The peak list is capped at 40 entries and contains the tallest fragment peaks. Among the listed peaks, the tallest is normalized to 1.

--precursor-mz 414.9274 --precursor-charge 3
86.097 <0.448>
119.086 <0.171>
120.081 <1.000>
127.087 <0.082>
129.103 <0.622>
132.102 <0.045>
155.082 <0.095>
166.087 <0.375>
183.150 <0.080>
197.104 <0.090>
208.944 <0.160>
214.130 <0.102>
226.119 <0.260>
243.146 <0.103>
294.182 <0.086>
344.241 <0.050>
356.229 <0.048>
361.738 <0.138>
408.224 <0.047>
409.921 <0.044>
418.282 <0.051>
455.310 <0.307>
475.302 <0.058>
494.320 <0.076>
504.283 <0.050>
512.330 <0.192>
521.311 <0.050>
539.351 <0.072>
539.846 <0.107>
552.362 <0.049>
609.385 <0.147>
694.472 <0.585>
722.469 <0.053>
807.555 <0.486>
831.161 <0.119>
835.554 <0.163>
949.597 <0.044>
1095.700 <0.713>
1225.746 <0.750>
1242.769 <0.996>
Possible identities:
* GRLKGPLLNKF | confident, 99%
Modifications: none
Calculated mass: 1241.7608 Da
Intensity explained: 62%
Cleavages seen: 8 of 10
Protein's organism: Homo sapiens
Order not fixed by the main ion series: G1-R2, L3-K4
Peak labels:
86.097 <0.448> (immonium L/I)
119.086 <0.171> (unassigned)
120.081 <1.000> (immonium F)
127.087 <0.082> (unassigned)
129.103 <0.622> (unassigned)
132.102 <0.045> (unassigned)
155.082 <0.095> (unassigned)
166.087 <0.375> (y1)
183.150 <0.080> (unassigned)
197.104 <0.090> (b2-NH3)
208.944 <0.160> (unassigned)
214.130 <0.102> (b2)
226.119 <0.260> (unassigned)
243.146 <0.103> (unassigned)
294.182 <0.086> (y2)
344.241 <0.050> (unassigned)
356.229 <0.048> (internal LNK)
361.738 <0.138> (b7^2)
408.224 <0.047> (y3)
409.921 <0.044> (unassigned)
418.282 <0.051> (b8^2)
455.310 <0.307> (b4)
475.302 <0.058> (b9^2)
494.320 <0.076> (b5-H2O)
504.283 <0.050> (y4-NH3)
512.330 <0.192> (b5)
521.311 <0.050> (y4)
539.351 <0.072> (b10^2)
539.846 <0.107> (unassigned)
552.362 <0.049> (unassigned)
609.385 <0.147> (b6)
694.472 <0.585> (a7)
722.469 <0.053> (b7)
807.555 <0.486> (a8)
831.161 <0.119> (unassigned)
835.554 <0.163> (b8)
949.597 <0.044> (b9)
1095.700 <0.713> (unassigned)
1225.746 <0.750> (unassigned)
1242.769 <0.996> (precursor)

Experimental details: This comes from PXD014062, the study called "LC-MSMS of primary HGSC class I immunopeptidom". Derived from Homo sapiens. Experimental condition: material: ovarian tumor tissue; clinical group: high-grade serous ovarian carcinoma; extract: MHC class I immunoprecipitated peptides (W6/32). Which protease was used? None; the peptides were measured undigested. Instrument | Q Exactive HF.